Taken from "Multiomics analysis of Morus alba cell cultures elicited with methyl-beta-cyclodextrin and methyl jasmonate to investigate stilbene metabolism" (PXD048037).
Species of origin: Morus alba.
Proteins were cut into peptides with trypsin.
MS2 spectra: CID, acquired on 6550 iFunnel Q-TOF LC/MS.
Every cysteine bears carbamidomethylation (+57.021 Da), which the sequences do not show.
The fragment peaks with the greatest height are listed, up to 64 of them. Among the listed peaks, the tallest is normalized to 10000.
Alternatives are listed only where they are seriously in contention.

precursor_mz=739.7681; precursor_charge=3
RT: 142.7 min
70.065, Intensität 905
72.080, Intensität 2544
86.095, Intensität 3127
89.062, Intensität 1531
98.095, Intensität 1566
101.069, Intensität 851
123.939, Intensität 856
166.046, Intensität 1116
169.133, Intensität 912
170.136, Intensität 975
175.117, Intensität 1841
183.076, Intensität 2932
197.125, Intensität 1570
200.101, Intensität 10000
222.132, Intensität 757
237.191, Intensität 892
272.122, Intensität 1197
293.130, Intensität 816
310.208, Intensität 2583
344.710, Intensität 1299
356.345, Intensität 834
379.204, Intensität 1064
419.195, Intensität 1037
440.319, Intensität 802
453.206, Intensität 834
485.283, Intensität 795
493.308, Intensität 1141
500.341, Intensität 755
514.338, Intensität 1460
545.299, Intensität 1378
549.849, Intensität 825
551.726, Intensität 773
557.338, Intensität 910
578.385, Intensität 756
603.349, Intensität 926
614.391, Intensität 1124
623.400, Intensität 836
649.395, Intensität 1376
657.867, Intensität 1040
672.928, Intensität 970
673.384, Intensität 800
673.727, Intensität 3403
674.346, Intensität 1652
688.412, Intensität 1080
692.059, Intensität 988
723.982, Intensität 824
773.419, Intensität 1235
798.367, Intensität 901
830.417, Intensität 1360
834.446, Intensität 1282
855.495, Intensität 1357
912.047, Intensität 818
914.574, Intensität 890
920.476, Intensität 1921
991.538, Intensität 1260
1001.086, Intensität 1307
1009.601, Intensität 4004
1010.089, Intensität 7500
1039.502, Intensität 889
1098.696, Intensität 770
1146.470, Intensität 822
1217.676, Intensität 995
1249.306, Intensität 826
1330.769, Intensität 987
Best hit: AQPVLLQHLLLAFVEQLER (0.99)
Modified residues: none
Formula: C103H169N27O27
Calculated monoisotopic mass: 2216.2681 Da
Mass error: +6.5 ppm
Share of listed intensity explained: 47%
Cleavages seen: 9 of 18
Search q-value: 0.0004
Protein: argininosuccinate lyase (L484_002897, W9QBK2)
Neutral mass: 2216.282 Da
Residues whose order the peaks leave open: A1-Q2, P3-H8, L11-A12, Q16-E18
Peak identities: 175.12: y1 | 545.30: y4 | 674.35: y5 | 773.42: y6 | 920.48: y7 | 1217.68: y10 | 1330.77: y11 | 1009.60: y17^2 | 200.10: b2 | 557.34: b10^2 | 649.40: b12^2 | 1001.09: y17-NH3^2 | 183.08: b2-NH3 | 379.20: b4-NH3 | 169.13: int(PV-CO) | 197.13: int(PV) | 310.21: int(PVL) | 688.41: int(PVLLQH) | 70.07: imm. P | 72.08: imm. V | 86.10: imm. L/I | 101.07: imm. Q